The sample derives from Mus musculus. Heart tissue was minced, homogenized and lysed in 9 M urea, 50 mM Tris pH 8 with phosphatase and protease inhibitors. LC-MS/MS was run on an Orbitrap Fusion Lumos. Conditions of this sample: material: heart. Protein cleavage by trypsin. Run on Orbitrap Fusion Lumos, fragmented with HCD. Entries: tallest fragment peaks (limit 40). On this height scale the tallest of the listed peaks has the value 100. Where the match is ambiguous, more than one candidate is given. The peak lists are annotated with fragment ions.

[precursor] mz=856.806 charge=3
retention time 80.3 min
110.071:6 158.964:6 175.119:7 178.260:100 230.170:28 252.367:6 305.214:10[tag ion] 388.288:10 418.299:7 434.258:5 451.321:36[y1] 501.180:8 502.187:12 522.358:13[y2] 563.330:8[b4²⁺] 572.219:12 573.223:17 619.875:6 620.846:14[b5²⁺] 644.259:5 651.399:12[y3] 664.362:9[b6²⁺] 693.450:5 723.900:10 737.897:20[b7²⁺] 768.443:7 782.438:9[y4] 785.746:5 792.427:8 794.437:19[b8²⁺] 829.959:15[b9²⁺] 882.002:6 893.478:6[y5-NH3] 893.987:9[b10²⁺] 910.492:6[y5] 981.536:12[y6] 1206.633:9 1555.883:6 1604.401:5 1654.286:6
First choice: [TMTpro]-QK[TMTpro]EMDSFLAQMEAK[TMTpro]
Estimated probability: 99%
Alternative assignments: none in contention
Mods: a TMTpro tag on the N-terminus, a TMTpro tag on K2 and a TMTpro tag on K14
Intensity explained: 39%
Cleavages seen: 10 of 13
Taxon: Mus musculus
Measured neutral mass: 2567.396 Da
Residues whose order the peaks leave open: Q1-M4